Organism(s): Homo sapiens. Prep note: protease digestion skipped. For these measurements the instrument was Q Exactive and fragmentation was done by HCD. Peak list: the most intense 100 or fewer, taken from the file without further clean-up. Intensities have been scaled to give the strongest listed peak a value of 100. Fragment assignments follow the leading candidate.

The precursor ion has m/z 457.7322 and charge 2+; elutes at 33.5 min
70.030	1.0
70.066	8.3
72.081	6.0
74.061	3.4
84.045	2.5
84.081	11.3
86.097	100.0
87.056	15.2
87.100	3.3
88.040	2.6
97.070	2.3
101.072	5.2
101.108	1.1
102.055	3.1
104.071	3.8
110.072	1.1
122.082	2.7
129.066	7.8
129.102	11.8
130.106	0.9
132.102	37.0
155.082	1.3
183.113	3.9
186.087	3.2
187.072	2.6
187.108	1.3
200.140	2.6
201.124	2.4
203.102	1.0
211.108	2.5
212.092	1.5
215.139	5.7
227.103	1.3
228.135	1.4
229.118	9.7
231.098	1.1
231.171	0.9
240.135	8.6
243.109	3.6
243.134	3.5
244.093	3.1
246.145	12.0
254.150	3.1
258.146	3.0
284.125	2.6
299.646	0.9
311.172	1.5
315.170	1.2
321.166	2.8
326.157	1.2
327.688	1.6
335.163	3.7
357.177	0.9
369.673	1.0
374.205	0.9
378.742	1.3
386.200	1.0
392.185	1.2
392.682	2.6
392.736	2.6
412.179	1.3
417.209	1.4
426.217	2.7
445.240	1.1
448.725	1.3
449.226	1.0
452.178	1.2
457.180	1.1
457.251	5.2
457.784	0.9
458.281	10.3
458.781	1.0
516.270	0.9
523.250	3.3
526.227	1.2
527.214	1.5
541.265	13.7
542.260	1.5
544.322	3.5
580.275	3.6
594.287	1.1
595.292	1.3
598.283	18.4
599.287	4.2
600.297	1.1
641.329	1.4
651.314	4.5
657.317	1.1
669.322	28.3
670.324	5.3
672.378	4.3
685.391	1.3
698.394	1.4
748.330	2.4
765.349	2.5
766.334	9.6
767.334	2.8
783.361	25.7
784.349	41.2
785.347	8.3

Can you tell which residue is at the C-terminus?
Leucine or isoleucine, symbol L/I.

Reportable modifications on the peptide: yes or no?
No reportable modification.

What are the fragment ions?
- 132.102: y1 +L
- 246.145: y2 +N
- 374.205: y4 +GA
- 657.317: y7 +GPE
- 258.146: b2 +KE
- 315.170: b3 +G
- 541.265: b5 +PE
- 598.283: b6 +G
- 299.646: b6^2
- 669.322: b7 +A
- 335.163: b7^2
- 783.361: b8 +N
- 392.185: b8^2
- 228.135: y2-18
- 229.118: y2-17
- 357.177: y4-17
- 240.135: b2-18
- 523.250: b5-18
- 580.275: b6-18
- 651.314: b7-18
- 326.157: b7-18^2
- 765.349: b8-18
- 766.334: b8-17
- 101.108: a1
- 641.329: a7
- 448.725: precursor-18^2
- 101.072: int. GA-28
- 129.066: int. GA
- 155.082: int. GP
- 186.087: int. AN
- 187.072: int. EG
- 227.103: int. PE
- 243.109: int. GAN
- 284.125: int. EGP
- 70.066: imm. P
- 84.045: imm. E-18
- 84.081: imm. K-17
- 86.097: imm. L/I
- 87.056: imm. N
- 102.055: imm. E
- 87.100: imm. L/I+i
- 449.226: precursor-18^2+i
- 599.287: b6+i
- 670.324: b7+i
- 767.334: b8-17+i

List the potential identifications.
KEGPEGANL
Certainty: confident

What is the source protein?
CUGBP Elav-like family member 1 (CELF1, Q92879), residues 395 to 403; it is shared, with other genes numbering 1.